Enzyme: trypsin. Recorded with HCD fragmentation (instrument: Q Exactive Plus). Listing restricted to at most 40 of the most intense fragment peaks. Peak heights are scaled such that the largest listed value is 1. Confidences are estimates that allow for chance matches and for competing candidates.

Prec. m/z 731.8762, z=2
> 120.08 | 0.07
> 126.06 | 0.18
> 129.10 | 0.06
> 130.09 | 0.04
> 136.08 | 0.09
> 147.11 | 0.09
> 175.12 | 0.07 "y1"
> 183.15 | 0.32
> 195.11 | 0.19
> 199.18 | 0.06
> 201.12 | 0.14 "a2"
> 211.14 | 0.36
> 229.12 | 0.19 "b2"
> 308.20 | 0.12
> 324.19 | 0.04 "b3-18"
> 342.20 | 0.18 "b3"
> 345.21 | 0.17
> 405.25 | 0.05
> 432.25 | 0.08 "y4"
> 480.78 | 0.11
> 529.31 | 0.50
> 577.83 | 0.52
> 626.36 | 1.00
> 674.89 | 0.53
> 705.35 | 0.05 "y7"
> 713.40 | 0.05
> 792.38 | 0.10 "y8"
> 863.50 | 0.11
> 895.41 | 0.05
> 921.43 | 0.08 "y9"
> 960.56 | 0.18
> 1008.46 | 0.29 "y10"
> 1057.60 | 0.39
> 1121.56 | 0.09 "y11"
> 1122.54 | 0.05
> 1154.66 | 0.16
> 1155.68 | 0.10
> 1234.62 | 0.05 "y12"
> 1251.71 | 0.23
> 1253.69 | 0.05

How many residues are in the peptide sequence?
Length: 14 residues.

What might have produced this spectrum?
EVLLSESSEGLSGR
Confidence in the match: 0.99